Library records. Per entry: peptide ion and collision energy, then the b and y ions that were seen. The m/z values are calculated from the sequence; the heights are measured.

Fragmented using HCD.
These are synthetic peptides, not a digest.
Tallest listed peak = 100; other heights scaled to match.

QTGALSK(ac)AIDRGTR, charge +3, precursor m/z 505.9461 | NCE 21
523.291 ... 100 (y9++)
579.833 ... 64 (y10++)
643.862 ... 48 (y12++)
671.360 ... 31 (b13++)
479.775 ... 16 (y8++)
694.386 ... 11 (y13++)
394.722 ... 7 (y7++)
230.114 ... 6 (b2)
615.352 ... 5 (y11++)
245.148 ... 3 (y4++)
359.204 ... 2 (y6++)
302.662 ... 1 (y5++)

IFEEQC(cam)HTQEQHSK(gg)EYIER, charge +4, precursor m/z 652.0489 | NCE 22
782.345 ... 100 (y17+++)
831.368 ... 63 (y18+++)
261.160 ... 14 (b2)
739.331 ... 12 (y16+++)
653.631 ... 3 (y14+++)
696.317 ... 3 (y15+++)
390.202 ... 2 (b3)
600.287 ... 1 (y13+++)

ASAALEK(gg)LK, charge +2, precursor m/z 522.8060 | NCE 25
744.461 ... 100 (y5)
631.377 ... 84 (y4)
815.499 ... 77 (y6)
886.536 ... 54 (y7)
443.771 ... 49 (y7++)
301.151 ... 40 (b4)
487.287 ... 30 (y8++)
159.076 ... 25 (b2)
502.335 ... 25 (y3)
230.114 ... 22 (b3)
414.235 ... 16 (b5)
147.113 ... 14 (y1)
260.197 ... 12 (y2)
898.499 ... 12 (b8)
408.253 ... 11 (y6++)
372.734 ... 9 (y5++)
785.415 ... 7 (b7)
973.568 ... 6 (y8)
543.277 ... 5 (b6)